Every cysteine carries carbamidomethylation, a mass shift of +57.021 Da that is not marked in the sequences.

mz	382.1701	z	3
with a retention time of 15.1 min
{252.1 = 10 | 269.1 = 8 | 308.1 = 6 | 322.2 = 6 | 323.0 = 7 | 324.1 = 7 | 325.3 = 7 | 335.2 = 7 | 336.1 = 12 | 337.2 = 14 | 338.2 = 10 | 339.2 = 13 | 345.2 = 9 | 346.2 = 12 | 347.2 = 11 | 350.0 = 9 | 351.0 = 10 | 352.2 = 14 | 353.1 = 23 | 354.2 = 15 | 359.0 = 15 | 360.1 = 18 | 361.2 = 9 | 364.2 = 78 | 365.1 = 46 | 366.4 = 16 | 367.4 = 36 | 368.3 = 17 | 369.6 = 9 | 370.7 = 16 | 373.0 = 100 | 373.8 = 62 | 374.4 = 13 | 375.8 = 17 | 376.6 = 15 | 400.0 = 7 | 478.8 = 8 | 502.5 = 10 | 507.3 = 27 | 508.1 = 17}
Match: TSDPTM[Oxidation]SSFR
P(correct): 80%
Peaks accounted for: 373.0 = y6^2+; 478.8 = y8^2+

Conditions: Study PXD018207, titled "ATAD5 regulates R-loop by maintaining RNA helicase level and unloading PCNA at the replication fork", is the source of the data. The sample was sourced from Homo sapiens. Digest: trypsin. Setup: Orbitrap Fusion Lumos, CID. MS2 resolution: low (0.5 m/z tolerance).